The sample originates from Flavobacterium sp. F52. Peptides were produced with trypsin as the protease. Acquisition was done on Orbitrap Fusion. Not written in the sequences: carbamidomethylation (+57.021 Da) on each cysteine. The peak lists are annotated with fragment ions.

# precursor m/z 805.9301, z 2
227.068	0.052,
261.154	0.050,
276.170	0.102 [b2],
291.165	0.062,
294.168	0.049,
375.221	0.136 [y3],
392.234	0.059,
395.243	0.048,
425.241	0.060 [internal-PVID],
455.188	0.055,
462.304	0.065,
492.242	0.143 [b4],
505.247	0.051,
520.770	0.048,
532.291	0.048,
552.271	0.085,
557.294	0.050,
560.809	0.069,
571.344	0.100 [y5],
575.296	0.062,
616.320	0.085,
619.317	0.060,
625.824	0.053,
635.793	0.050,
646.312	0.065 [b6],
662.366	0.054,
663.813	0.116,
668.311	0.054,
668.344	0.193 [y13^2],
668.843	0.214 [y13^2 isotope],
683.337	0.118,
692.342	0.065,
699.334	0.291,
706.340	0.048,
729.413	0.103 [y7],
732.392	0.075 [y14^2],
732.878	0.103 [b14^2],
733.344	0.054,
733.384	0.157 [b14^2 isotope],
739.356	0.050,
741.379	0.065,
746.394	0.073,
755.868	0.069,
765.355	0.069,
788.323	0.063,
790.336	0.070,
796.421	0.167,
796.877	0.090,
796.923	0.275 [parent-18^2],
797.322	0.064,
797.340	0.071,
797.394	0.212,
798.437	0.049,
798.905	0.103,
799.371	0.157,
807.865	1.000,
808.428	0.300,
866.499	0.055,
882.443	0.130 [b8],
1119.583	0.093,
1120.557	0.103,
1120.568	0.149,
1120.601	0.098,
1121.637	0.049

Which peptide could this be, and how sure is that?
FKTDGPVHGTPVIDK
Confidence in the match: 99%
Could also be: n/a

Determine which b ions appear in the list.
b2, b4, b6, b8 and b14.

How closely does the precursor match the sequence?
-0.5 ppm, based on a calculated m/z of 805.9305.

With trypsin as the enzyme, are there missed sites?
Cleavage did not occur after K2; the total is 1.